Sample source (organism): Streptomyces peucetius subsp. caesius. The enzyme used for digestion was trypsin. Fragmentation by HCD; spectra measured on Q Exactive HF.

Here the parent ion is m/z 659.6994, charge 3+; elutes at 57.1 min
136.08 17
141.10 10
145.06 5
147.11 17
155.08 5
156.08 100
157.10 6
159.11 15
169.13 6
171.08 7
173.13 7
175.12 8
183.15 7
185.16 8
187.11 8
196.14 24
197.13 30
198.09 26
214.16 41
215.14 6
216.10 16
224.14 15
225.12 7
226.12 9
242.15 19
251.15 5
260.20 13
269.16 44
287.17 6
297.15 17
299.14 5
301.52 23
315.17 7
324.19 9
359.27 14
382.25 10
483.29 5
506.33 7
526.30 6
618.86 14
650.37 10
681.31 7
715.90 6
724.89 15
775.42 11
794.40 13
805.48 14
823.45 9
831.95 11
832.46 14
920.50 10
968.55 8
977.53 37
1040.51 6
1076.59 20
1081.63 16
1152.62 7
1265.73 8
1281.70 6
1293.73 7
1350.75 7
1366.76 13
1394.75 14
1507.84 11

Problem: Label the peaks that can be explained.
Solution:
156.08	y1
269.16	y2
382.25	y3
526.30	y5
618.86	y11(2+)
724.89	y13(2+)
775.42	y14(2+)
831.95	y15(2+)
216.10	b3
315.17	b4
251.15	y2-H2O
715.90	y13-H2O(2+)
823.45	y15-NH3(2+)
198.09	b3-H2O
297.15	b4-H2O
287.17	a4

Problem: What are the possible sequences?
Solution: AGSVLTPDLRAELQGSLLH [0.99]
Likely also present: QLVGDGELFVLK, charge 2, m/z 659.38; its peaks: y1 147.11, b2 242.15, y2 260.20, y3 359.27, y4 506.33, y7 805.48, y8 920.50, y9 977.53, y10 1076.59